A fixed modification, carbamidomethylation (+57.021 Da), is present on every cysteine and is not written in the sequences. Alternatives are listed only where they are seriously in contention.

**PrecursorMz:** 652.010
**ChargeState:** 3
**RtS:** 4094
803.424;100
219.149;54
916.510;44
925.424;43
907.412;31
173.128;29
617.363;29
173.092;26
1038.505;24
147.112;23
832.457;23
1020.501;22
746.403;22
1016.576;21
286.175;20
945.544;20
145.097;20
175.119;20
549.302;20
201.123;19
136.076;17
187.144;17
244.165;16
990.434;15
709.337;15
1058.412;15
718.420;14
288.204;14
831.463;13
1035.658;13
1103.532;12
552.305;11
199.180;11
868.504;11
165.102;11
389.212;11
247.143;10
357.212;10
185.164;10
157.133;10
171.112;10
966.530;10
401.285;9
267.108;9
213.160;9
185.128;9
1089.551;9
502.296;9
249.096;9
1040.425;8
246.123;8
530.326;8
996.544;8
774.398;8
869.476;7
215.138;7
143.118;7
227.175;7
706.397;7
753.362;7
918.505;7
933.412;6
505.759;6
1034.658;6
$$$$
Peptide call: ISLEHEDTILGESEIIR 0.99
Modified residues: none
Chemical formula: C84H140N22O31
Calculated mass: 1953.0055 Da
Explained intensity: 39%
Bonds covered: 10 of 16
Taxon: Nasonia vitripennis
Stretches of unproven order: I1-S2, L3-T8
Annotation: 173.13 -> a2 | 175.12 -> y1 | 201.12 -> b2 | 288.20 -> y2 | 401.29 -> y3 | 530.33 -> y4 | 617.36 -> y5 | 746.40 -> y6 | 803.42 -> y7 | 907.41 -> b8-H2O | 916.51 -> y8 | 925.42 -> b8 | 1020.50 -> b9-H2O | 1038.51 -> b9

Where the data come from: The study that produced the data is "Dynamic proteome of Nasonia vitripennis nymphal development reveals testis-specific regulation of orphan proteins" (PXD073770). The sample analysed here came from Nasonia vitripennis. Peptides were generated by digestion with trypsin. Recorded on Q Exactive HF.